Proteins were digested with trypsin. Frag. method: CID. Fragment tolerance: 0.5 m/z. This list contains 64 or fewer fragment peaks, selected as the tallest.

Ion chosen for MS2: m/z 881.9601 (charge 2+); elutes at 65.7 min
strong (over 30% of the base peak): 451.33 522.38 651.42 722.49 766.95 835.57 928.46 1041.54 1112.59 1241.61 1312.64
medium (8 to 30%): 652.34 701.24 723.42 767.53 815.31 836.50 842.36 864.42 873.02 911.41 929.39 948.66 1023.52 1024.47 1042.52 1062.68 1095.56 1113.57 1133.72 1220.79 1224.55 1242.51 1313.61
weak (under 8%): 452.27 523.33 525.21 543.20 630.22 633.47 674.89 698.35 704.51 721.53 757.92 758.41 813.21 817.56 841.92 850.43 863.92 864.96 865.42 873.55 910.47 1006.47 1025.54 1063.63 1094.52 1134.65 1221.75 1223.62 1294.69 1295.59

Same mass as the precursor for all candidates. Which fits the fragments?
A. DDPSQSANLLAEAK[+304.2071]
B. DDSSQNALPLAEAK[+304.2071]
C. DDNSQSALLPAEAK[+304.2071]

Selected: A, DDPSQSANLLAEAK[+304.2071].

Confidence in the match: very strong
Fragment ions: 451.33 (y1); 452.27 (y1 M+1); 522.38 (y2); 523.33 (y2 M+1); 525.21 (b5-H2O); 543.20 (b5); 630.22 (b6); 633.47 (y3-H2O); 651.42 (y3); 652.34 (y3 M+1); 674.89 (y10++); 701.24 (b7); 704.51 (y4-H2O); 722.49 (y4); 723.42 (y4 M+1); 766.95 (y12++); 815.31 (b8); 817.56 (y5-H2O); 835.57 (y5); 836.50 (y5 M+1); 873.02 (prec-H2O++); 910.47 (b9-H2O); 911.41 (b9-NH3); 928.46 (b9); 929.39 (b9 M+1); 948.66 (y6); 1023.52 (b10-H2O); 1024.47 (b10-NH3); 1025.54 (b10-NH3 M+1); 1041.54 (b10); 1042.52 (b10 M+1); 1062.68 (y7); 1063.63 (y7 M+1); 1094.52 (b11-H2O); 1095.56 (b11-NH3); 1112.59 (b11); 1113.57 (b11 M+1); 1133.72 (y8); 1134.65 (y8 M+1); 1220.79 (y9); 1221.75 (y9 M+1); 1223.62 (b12-H2O); 1224.55 (b12-NH3); 1241.61 (b12); 1242.51 (b12 M+1); 1294.69 (b13-H2O); 1295.59 (b13-NH3); 1312.64 (b13); 1313.61 (b13 M+1)